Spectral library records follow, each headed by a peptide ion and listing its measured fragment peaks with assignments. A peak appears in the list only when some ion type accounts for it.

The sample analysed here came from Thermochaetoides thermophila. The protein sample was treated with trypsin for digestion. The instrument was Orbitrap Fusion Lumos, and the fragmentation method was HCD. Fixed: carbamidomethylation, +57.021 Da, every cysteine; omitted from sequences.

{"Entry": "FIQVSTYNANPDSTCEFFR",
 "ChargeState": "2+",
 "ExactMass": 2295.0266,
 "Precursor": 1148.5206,
 "mz": [200.139,228.134,233.165,242.150,261.160,278.113,297.156,315.166,322.187,341.218,389.218,460.292,469.256,488.287,557.309,575.319,598.297,758.328,859.376,928.394,946.408,1009.938,1024.509,1044.408,1061.434,1140.480,1141.468,1158.487,1255.505,1272.530,1343.567,1440.584,1457.610,1603.655,1604.646,1620.672,1704.700,1721.721,1790.740,1791.732,1808.752,1907.819,1908.827],
 "rel_int": [11,10,38,11,22,2,5,5,8,3,67,3,10,12,3,3,4,9,7,2,53,2,4,3,7,4,5,100,5,38,28,6,37,3,3,24,3,18,3,7,30,9,12],
 "ann": ["internal QV-CO","internal QV","a2","internal IQ","b2","internal YN","internal QVS-H2O","internal QVS","y2","internal IQV","b3","a4","y3","b4","b5-H2O","b5","y4","y5","y6","y7-H2O","y7","y17-NH3²⁺","b9","y8-NH3","y8","y9-H2O","y9-NH3","y9","y10-NH3","y10","y11","y12-NH3","y12","y13-NH3","y13-NH3 iso1","y13","y14-NH3","y14","y15-H2O","y15-NH3","y15","y16","y16 iso1"]}
ID confidence: confident, 99%

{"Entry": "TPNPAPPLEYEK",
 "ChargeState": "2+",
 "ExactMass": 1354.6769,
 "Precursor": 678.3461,
 "mz": [181.097,184.108,199.108,212.103,258.145,276.155,283.140,295.140,296.124,308.197,309.156,313.151,340.187,380.193,393.177,410.204,437.240,438.230,439.219,453.246,464.214,481.241,522.274,568.262,579.296,600.303,605.329,627.822,628.323,632.292,669.835,681.345,729.345,778.398,788.431,857.440,875.451,900.450,917.472,946.488,1043.540,1140.558,1157.583],
 "rel_int": [2,4,29,28,3,3,4,3,4,3,2,6,2,4,5,3,9,18,6,5,2,10,5,3,2,4,3,3,3,1,4,1,8,13,1,6,100,1,4,11,46,2,9],
 "ann": ["b2-H2O","internal PN-CO","b2","internal PN","y2-H2O","y2","internal NPA","b3-H2O","b3-NH3","internal PPL","internal PNP","b3","internal PLE","internal PNPA","b4-NH3","b4","internal PPLE","y7²⁺","y3","a5","b5-NH3","b5","y9²⁺","y4","y10²⁺","internal PPLEY","internal PAPPLE","y11²⁺","y11²⁺ iso1","internal PLEYE","parent-NH3²⁺","y5","internal PPLEYE","y6","b8","y7-H2O","y7","b9-NH3","b9","y8","y9","y10-NH3","y10"]}
ID confidence: confident, 99%

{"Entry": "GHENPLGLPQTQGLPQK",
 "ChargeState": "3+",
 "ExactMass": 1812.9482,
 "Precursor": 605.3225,
 "mz": [195.088,198.123,226.119,230.114,275.171,309.156,324.130,327.166,353.170,354.214,355.198,372.224,381.152,409.712,438.173,455.225,485.308,489.772,490.267,498.777,512.246,535.226,542.330,625.330,648.309,653.362,665.329,670.388,677.336,687.320,688.306,705.331,771.436,790.420,800.404,801.390,818.415,881.485,882.468,899.494,978.535,996.547,1043.525,1166.650],
 "rel_int": [9,10,60,4,5,8,7,13,10,6,5,88,4,6,35,9,5,27,24,100,6,10,21,20,8,6,5,17,6,6,8,88,56,17,10,16,100,4,10,17,11,95,4,10],
 "ann": ["b2","internal PQ-CO","internal PQ","internal QT","y2","internal PQT-H2O","b3","internal PQT","b7²⁺","y3-H2O","y3-NH3","y3","internal HEN","b8²⁺","b4","internal PQTQ","y4","y9-H2O²⁺","y9-NH3²⁺","y9²⁺","internal PQTQG","b5","y5","internal PQTQGL","b6","y6-NH3","b13²⁺","y6","a7","b7-H2O","b7-NH3","b7","y7","a8","b8-H2O","b8-NH3","b8","y8-H2O","y8-NH3","y8","y9-H2O","y9","b10","y11"]}
ID confidence: confident, 99%

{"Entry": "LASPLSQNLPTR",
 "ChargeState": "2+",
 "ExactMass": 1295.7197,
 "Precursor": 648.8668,
 "mz": [185.128,244.165,272.159,280.164,298.176,373.219,513.290,556.804,600.347,728.406,815.437,928.520,1025.573,1112.604],
 "rel_int": [69,23,18,19,17,52,73,26,19,30,100,31,90,45],
 "ann": ["b2","a3","b3","internal SPL-H2O","internal SPL","y3","y9²⁺","y10²⁺","y5","y6","y7","y8","y9","y10"]}
ID confidence: confident, 99%